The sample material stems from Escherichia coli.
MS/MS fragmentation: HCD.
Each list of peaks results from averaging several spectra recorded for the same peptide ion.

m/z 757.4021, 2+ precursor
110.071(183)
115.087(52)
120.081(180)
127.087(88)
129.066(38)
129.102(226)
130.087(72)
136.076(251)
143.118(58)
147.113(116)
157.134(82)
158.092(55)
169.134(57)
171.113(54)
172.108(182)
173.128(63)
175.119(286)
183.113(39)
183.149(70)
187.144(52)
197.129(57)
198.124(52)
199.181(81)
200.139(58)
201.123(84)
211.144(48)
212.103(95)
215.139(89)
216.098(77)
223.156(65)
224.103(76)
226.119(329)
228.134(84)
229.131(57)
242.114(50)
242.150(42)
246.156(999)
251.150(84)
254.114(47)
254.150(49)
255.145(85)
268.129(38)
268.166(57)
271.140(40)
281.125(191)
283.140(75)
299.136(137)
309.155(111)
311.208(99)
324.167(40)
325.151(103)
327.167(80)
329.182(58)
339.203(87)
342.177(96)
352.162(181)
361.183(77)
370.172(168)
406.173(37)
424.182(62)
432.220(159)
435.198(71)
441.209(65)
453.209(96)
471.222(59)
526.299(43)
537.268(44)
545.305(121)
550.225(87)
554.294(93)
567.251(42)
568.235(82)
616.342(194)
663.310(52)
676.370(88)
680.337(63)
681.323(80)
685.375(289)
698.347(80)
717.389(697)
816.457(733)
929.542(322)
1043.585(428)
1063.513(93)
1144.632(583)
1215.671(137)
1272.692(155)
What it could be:
1. SGPGATNLVTAIADAR | 0.99
Mods: none
Formula: C63H108N20O23
Backbone bonds with an ion: 14 of 15
Protein's organism: Escherichia coli
Order taken from the database: S1-G2
What each peak is: 129.07 = internal-GA | 158.09 = y1-NH3 | 173.13 = internal-VT-CO | 175.12 = y1 | 183.11 = internal-VT-H2O | 200.14 = internal-NL-CO | 201.12 = internal-VT | 212.10 = internal-GPG | 216.10 = internal-TN | 224.10 = b3-H2O | 226.12 = internal-PGA | 228.13 = internal-NL | 229.13 = y2-NH3 | 242.11 = b3 | 246.16 = y2 | 271.14 = a4 | 281.13 = b4-H2O | 283.14 = internal-GPGA | 299.14 = b4 | 327.17 = internal-PGAT | 329.18 = internal-TNL | 342.18 = a5 | 352.16 = b5-H2O | 361.18 = y3 | 370.17 = b5 | 432.22 = y4 | 441.21 = internal-PGATN | 453.21 = b6-H2O | 471.22 = b6 | 545.31 = y5 | 554.29 = internal-PGATNL | 567.25 = b7-H2O | 568.24 = b7-NH3 | 616.34 = y6 | 676.37 = y14-H2O²⁺ | 680.34 = b8-H2O | 681.32 = b8-NH3 | 685.38 = y14²⁺ | 698.35 = b8 | 717.39 = y7 | 816.46 = y8 | 929.54 = y9 | 1043.59 = y10 | 1144.63 = y11 | 1215.67 = y12 | 1272.69 = y13